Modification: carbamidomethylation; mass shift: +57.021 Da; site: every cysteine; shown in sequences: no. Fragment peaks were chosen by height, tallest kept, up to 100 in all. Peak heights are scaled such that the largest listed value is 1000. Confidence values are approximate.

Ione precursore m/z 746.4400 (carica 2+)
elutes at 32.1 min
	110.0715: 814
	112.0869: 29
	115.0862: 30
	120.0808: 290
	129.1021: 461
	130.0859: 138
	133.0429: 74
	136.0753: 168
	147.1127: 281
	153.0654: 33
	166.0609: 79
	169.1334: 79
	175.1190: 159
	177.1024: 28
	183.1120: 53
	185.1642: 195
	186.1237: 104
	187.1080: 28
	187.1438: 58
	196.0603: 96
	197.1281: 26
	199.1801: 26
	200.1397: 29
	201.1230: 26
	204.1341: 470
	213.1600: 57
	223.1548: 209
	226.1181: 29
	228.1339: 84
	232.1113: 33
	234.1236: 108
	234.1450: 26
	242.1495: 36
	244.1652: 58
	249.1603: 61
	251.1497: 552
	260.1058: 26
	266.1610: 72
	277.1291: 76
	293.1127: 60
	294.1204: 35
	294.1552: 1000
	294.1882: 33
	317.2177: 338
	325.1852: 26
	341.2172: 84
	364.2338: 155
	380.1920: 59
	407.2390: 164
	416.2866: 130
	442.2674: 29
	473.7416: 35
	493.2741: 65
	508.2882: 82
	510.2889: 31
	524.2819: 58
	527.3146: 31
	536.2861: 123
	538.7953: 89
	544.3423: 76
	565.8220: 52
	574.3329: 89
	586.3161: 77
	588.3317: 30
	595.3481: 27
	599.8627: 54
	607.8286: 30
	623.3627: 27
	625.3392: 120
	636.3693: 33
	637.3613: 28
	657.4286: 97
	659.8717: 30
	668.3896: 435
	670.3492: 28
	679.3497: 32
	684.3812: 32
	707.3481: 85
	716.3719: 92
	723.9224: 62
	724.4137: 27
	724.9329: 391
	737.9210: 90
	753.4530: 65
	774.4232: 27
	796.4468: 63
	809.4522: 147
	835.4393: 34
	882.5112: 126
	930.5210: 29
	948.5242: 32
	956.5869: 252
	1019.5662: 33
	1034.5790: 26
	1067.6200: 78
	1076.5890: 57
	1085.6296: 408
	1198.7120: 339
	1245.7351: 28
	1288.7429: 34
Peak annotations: 147.1127 y1 +K, 204.1341 y2 +G, 317.2177 y3 +L, 416.2866 y4 +V, 544.3423 y5 +Q, 657.4286 y6 +L, 956.5869 y9 +GNK, 1085.6296 y10 +E, 1198.7120 y11 +L, 599.8627 y11^2+, 668.3896 y12^2+ +H, 294.1552 b2 +(carb)-LH, 407.2390 b3 +L, 536.2861 b4 +E, 707.3481 b6 +GN, 835.4393 b7 +K, 948.5242 b8 +L, 1076.5890 b9 +Q, 538.7953 b9^2+, 588.3317 b10^2+ +V, 1288.7429 b11 +L, 130.0859 y1-NH3, 186.1237 y2-H2O, 187.1080 y2-NH3, 527.3146 y5-NH3, 1067.6200 y10-H2O, 659.8717 y12-NH3^2+, 930.5210 b8-H2O, 129.1021 a1, 266.1610 a2, 508.2882 a4, 679.3497 a6, 737.9210 p-NH3^2+, 185.1642 VL-CO internal, 200.1397 QV-CO internal, 213.1600 VL internal, 223.1548 HL-CO internal, 228.1339 QV internal, 242.1495 LQ internal, 251.1497 HL internal, 341.2172 LQV internal, 380.1920 HLE internal, 110.0715 H immonium
ID: (carb)-LHLEGNKLQVLGK
Confidence: good, 90%
Elemental formula: C66H114N20O19
Theoretical neutral mass: 1490.8569 Da
Precursor mass error: +5.7 ppm
Matched intensity: 67%
Backbone bonds with an ion: 11 of 12
Measured neutral mass: 1490.865 Da
Stretches of unproven order: G5-N6

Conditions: Sampled organism(s): Homo sapiens. Experimental condition: material: urine; clinical group: healthy; extract: protein fraction (ultrafiltration retentate, digested); fraction: fraction 6; method: LC-MS/MS, Q Exactive. Ion dissociation was performed by HCD.